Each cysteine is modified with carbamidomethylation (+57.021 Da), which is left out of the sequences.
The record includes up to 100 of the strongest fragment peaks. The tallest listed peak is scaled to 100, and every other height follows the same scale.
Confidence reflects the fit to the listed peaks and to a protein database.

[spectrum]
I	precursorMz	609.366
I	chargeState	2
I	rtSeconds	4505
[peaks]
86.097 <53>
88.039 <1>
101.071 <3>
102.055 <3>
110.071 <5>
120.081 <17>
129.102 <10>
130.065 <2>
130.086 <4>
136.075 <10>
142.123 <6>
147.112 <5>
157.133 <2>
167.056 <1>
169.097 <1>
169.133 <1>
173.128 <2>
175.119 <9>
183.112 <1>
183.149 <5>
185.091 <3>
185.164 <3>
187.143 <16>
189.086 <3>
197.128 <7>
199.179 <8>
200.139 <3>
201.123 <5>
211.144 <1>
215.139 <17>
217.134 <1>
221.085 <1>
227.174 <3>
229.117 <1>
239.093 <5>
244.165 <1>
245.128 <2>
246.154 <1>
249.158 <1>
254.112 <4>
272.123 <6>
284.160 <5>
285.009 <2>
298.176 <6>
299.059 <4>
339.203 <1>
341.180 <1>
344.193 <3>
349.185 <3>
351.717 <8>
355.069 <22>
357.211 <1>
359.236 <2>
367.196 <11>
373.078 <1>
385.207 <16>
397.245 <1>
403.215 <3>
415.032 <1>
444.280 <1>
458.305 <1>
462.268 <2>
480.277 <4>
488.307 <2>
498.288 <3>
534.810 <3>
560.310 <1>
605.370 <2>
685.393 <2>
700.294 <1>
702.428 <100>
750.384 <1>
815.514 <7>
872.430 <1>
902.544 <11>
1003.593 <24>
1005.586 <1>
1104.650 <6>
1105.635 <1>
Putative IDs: {"ITTSIPFVIAR": "confident, 99%"}
Elemental formula: C57H96N14O15
Calculated mass: 1216.7180 Da
Cleavages seen: 10 of 10
Neutral mass: 1216.717 Da
Order not shown by the fragments: none
Explained peaks: 86.097 -> imm L/I, 120.081 -> imm F, 173.128 -> int. SI-CO, 175.119 -> y1, 183.112 -> int. SI-H2O, 183.149 -> int. IP-CO, 187.143 -> a2, 189.086 -> int. TS, 197.128 -> b2-H2O, 201.123 -> int. SI, 211.144 -> int. IP, 215.139 -> b2, 217.134 -> int. PF-CO, 245.128 -> int. PF, 246.154 -> y2, 298.176 -> b3-H2O, 344.193 -> int. PFV, 351.717 -> y6^2+, 359.236 -> y3, 385.207 -> b4-H2O, 403.215 -> b4, 458.305 -> y4, 498.288 -> b5-H2O, 605.370 -> y5, 685.393 -> y6-NH3, 702.428 -> y6, 815.514 -> y7, 902.544 -> y8, 1003.593 -> y9, 1104.650 -> y10

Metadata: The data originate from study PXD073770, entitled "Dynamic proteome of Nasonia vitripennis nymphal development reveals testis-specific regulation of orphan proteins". Species of origin: Nasonia vitripennis. Tissues crushed in liquid nitrogen, lysed in PBS with 0.1% SDS and protease inhibitors; 15 µg short-run SDS-PAGE, single band in-gel reduced, alkylated, trypsin-digested; label-free nanoLC-MS/MS on Q Exactive HF. The enzyme used for digestion was trypsin. Acquisition was done on Q Exactive HF.